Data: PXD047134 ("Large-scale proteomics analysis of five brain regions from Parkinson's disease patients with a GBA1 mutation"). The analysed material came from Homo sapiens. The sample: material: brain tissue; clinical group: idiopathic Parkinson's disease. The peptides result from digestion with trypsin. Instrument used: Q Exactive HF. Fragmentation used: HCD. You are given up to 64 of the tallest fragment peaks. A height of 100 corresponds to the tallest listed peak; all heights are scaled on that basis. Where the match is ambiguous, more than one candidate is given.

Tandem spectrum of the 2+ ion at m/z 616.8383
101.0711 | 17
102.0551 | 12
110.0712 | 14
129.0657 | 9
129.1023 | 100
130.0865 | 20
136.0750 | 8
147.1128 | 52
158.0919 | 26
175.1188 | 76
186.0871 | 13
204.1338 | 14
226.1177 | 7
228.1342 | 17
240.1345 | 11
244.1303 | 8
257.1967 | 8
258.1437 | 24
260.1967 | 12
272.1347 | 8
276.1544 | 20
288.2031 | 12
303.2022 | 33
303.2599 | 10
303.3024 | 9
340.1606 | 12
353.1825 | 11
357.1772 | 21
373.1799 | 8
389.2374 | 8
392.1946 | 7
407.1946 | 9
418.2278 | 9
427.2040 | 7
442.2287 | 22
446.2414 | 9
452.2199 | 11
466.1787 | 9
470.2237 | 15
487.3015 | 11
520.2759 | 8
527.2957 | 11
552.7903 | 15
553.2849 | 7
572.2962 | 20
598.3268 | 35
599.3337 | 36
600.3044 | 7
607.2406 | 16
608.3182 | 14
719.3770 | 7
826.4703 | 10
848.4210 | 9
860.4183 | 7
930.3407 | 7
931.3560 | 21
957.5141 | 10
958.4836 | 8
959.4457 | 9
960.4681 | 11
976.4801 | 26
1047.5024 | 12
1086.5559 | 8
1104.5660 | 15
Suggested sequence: KKQEQALMEK (confidence 99%)
Modifications: none; Chemical formula: C52H93N15O17S; Monoisotopic mass: 1231.6595 Da; Precursor mass error: +2.1 ppm; Bond coverage: 8 of 9; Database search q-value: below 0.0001; Species: Homo sapiens
Explained peaks:
101.0711	imm Q
102.0551	imm E
129.1023	y1-H2O
130.0865	y1-NH3
147.1128	y1
257.1967	b2
258.1437	y2-H2O
276.1544	y2
407.1946	y3
442.2287	int EQAL
520.2759	y4
552.7903	y9++
608.3182	precursor-NH3++
719.3770	y6
826.4703	b7
848.4210	y7
957.5141	b8
959.4457	y8-NH3
976.4801	y8
1086.5559	b9
1104.5660	y9